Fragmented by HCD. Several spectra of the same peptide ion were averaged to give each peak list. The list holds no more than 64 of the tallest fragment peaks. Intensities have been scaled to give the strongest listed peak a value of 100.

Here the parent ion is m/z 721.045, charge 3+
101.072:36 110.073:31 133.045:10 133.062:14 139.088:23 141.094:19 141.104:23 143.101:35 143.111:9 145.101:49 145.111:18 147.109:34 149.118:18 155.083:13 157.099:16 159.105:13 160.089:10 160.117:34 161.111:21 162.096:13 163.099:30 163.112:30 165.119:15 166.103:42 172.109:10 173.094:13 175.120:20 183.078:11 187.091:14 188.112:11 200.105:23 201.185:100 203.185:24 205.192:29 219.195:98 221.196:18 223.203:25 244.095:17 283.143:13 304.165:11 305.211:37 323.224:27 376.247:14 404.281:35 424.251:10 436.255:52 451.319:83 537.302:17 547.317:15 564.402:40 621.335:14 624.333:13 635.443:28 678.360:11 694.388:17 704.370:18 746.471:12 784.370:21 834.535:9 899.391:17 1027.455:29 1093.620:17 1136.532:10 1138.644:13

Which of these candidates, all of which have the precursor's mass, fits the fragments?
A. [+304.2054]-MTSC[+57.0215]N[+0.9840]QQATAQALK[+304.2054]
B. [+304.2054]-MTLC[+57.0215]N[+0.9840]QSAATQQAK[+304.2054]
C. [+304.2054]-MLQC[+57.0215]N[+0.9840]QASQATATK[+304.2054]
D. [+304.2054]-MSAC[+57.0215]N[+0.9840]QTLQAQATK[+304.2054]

A, sequence [+304.2054]-MTSC[+57.0215]N[+0.9840]QQATAQALK[+304.2054].

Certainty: 99%
Annotated peaks: imm. Q (101.072) | imm. C(cam) (133.045) | whole tag (305.211) | b1 (436.255) | y1 (451.319) | b2 (537.302) | y2 (564.402) | b3 (624.333) | y3 (635.443) | y4-NH3 (746.471) | b4 (784.370) | y5 (834.535) | b5 (899.391) | b6 (1027.455)